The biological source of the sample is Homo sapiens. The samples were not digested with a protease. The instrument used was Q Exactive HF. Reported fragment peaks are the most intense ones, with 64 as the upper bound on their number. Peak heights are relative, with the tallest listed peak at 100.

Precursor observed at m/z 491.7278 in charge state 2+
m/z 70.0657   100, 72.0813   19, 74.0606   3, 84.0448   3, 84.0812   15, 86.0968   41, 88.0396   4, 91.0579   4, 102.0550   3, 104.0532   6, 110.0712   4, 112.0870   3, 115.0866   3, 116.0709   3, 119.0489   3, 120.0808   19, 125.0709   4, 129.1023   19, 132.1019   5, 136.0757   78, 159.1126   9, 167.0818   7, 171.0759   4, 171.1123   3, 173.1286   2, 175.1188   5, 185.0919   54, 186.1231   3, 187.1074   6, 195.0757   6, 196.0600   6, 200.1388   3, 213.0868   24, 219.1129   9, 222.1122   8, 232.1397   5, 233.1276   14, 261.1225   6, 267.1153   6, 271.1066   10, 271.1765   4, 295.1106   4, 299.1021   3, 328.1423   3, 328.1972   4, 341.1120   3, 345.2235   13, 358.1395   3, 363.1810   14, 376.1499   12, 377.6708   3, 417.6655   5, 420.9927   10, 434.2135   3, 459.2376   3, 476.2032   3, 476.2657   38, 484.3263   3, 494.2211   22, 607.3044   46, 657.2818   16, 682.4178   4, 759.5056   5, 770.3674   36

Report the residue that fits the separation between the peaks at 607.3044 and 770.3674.
They sit 163.0630 apart, and that matches tyrosine (Y) (residue mass 163.0633).

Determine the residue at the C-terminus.
L/I, that is, leucine or isoleucine.

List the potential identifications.
1. DPYMMGRI 0.99

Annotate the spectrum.
70.0657: immonium P | 86.0968: immonium L/I | 88.0396: a1 | 104.0532: immonium M | 112.0870: immonium R-NH3 | 132.1019: y1 | 136.0757: immonium Y | 185.0919: a2 | 195.0757: b2-H2O | 213.0868: b2 | 233.1276: internal-PY-CO | 261.1225: internal-PY | 267.1153: internal-YM-CO | 271.1765: y2-NH3 | 295.1106: internal-YM | 328.1972: y3-NH3 | 345.2235: y3 | 358.1395: b3-H2O | 376.1499: b3 | 417.6655: b7-NH3++ | 434.2135: y7++ | 459.2376: y4-NH3 | 476.2657: y4 | 607.3044: y5 | 770.3674: y6

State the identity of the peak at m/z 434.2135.
The m/z 434.2135 peak is y7++, meaning the last 7 residues (PYMMGRI), charge 2+.

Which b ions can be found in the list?
b2 and b3.